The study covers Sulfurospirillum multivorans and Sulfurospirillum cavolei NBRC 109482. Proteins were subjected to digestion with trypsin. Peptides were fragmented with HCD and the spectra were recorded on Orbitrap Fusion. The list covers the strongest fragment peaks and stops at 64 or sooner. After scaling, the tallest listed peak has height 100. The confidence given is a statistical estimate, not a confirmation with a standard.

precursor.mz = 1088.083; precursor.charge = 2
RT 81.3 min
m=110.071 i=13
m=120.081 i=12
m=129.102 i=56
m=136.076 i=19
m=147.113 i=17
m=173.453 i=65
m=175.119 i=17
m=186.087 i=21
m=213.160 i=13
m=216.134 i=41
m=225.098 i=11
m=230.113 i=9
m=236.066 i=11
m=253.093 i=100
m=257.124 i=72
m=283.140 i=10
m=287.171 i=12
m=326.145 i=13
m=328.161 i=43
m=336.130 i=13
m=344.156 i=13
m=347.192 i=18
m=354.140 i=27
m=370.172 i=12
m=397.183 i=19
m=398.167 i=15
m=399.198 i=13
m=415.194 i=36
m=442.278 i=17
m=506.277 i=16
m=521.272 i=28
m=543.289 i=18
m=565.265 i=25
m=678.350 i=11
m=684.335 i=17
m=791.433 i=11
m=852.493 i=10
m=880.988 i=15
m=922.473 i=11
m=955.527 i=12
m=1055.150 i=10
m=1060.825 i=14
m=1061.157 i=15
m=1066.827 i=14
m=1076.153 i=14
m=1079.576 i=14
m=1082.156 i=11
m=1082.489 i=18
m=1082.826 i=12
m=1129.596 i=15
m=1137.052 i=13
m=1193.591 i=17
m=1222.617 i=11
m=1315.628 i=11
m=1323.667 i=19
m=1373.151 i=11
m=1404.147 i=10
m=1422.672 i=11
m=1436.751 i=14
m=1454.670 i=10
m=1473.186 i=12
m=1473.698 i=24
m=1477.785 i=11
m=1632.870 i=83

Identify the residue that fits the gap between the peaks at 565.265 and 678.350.
Between the peaks lies a gap of 113.085, matching leucine or isoleucine (L/I), for which the residue mass is 113.084.

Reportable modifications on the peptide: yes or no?
No, nothing to report.

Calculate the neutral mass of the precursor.
It is 2174.151 Da, since (m/z − 1.00728) × 2 gives that value.

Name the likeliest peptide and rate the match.
ANAASKPVITATQMLLSMAEK
Certainty: almost certain, 99%
Could also be: none found

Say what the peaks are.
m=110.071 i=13 [?]
m=120.081 i=12 [?]
m=129.102 i=56 [y1-H2O]
m=136.076 i=19 [?]
m=147.113 i=17 [y1]
m=173.453 i=65 [?]
m=175.119 i=17 [?]
m=186.087 i=21 [b2]
m=213.160 i=13 [?]
m=216.134 i=41 [?]
m=225.098 i=11 [?]
m=230.113 i=9 [int(AAS)]
m=236.066 i=11 [?]
m=253.093 i=100 [?]
m=257.124 i=72 [b3]
m=283.140 i=10 [?]
m=287.171 i=12 [int(ASK)]
m=326.145 i=13 [?]
m=328.161 i=43 [b4]
m=336.130 i=13 [?]
m=344.156 i=13 [int(NAAS)]
m=347.192 i=18 [y3]
m=354.140 i=27 [?]
m=370.172 i=12 [?]
m=397.183 i=19 [b5-H2O]
m=398.167 i=15 [b5-NH3]
m=399.198 i=13 [?]
m=415.194 i=36 [b5]
m=442.278 i=17 [?]
m=506.277 i=16 [?]
m=521.272 i=28 [?]
m=543.289 i=18 [b6]
m=565.265 i=25 [y5]
m=678.350 i=11 [y6]
m=684.335 i=17 [?]
m=791.433 i=11 [y7]
m=852.493 i=10 [b9]
m=880.988 i=15 [y16 2+]
m=922.473 i=11 [y8]
m=955.527 i=12 [?]
m=1055.150 i=10 [?]
m=1060.825 i=14 [?]
m=1061.157 i=15 [?]
m=1066.827 i=14 [?]
m=1076.153 i=14 [?]
m=1079.576 i=14 [?]
m=1082.156 i=11 [?]
m=1082.489 i=18 [?]
m=1082.826 i=12 [?]
m=1129.596 i=15 [?]
m=1137.052 i=13 [?]
m=1193.591 i=17 [?]
m=1222.617 i=11 [y11]
m=1315.628 i=11 [?]
m=1323.667 i=19 [y12]
m=1373.151 i=11 [?]
m=1404.147 i=10 [?]
m=1422.672 i=11 [?]
m=1436.751 i=14 [y13]
m=1454.670 i=10 [?]
m=1473.186 i=12 [?]
m=1473.698 i=24 [?]
m=1477.785 i=11 [?]
m=1632.870 i=83 [y15]